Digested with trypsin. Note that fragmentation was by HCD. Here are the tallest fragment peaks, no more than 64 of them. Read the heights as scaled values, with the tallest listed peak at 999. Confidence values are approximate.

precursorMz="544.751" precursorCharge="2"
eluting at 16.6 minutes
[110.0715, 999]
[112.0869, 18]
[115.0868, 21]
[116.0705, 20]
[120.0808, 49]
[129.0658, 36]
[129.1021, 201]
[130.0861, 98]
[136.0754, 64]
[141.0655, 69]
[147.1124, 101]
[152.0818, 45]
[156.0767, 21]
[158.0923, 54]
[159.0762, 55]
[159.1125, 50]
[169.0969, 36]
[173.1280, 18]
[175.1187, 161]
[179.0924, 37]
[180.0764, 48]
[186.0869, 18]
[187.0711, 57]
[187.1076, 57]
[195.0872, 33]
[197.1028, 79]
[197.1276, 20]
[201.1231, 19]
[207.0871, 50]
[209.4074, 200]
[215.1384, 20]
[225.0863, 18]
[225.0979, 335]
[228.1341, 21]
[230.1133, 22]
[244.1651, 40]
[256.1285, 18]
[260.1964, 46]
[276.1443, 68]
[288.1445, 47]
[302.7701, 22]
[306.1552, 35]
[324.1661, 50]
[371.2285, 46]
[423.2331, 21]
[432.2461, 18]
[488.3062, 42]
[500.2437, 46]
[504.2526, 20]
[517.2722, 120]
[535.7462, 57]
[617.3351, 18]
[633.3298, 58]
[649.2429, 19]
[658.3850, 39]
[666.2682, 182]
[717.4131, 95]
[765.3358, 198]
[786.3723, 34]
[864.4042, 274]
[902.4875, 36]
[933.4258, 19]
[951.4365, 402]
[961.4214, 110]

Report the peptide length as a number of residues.
10 residues.

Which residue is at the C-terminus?
It is arginine (R).

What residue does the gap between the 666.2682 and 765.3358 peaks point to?
Observed difference: 99.0676. Matching residue: valine (V). Residue mass: 99.0684.

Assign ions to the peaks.
| m/z | ion |
|---|---|
| 110.0715 | H immonium |
| 112.0869 | R-NH3 immonium |
| 141.0655 | internal AS-H2O |
| 158.0923 | y1-NH3 |
| 159.0762 | internal AS |
| 159.1125 | internal SV-CO |
| 169.0969 | internal PA |
| 175.1187 | y1 |
| 187.1076 | internal SV |
| 197.1028 | a2 |
| 207.0871 | b2-H2O |
| 225.0979 | b2 |
| 256.1285 | internal PAS |
| 306.1552 | b3-H2O |
| 324.1661 | b3 |
| 423.2331 | b4 |
| 500.2437 | y5-NH3 |
| 517.2722 | y5 |
| 535.7462 | precursor-H2O^2 |
| 649.2429 | y6-NH3 |
| 666.2682 | y6 |
| 765.3358 | y7 |
| 864.4042 | y8 |
| 933.4258 | y9-H2O |
| 951.4365 | y9 |

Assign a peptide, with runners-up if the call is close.
HSVVC[+45.9877]PASSR - high

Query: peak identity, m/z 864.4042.
Assignment for m/z 864.4042: y8, i.e. the last 8 residues (VVCPASSR), charge 1+.